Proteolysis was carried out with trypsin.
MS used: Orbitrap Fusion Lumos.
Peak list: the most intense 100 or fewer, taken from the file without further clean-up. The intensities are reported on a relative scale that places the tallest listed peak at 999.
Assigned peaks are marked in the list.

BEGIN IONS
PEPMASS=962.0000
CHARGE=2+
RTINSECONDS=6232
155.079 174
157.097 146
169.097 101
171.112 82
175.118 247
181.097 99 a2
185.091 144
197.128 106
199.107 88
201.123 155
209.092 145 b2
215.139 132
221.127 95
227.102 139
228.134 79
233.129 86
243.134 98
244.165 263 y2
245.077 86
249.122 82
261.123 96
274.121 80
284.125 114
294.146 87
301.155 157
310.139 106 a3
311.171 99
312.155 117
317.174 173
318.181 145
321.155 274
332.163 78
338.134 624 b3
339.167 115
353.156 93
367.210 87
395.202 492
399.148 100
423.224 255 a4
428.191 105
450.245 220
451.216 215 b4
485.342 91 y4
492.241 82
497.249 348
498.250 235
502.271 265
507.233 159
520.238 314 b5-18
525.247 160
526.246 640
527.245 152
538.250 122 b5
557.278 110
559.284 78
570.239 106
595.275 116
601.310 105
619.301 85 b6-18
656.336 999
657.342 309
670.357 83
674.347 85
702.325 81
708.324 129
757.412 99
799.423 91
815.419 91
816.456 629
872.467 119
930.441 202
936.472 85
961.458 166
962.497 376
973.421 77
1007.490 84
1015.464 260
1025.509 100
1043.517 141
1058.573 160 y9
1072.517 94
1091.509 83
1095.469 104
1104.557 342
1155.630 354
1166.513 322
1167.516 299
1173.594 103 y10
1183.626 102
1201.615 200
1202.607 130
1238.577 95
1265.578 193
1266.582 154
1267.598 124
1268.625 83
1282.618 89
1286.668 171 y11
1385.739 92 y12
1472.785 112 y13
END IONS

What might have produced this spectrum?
{"[-17.0265]-QPELSVLDTDLEDKLPK": 0.99}

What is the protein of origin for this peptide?
Uncharacterized protein (g.25278, A0A1B6GQI8, Cuerna arida), residues 72 to 88 (shared; other genes: 1).

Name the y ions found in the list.
y2, y4, y9, y10, y11, y12 and y13.

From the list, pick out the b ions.
b2, b3, b4 and b5.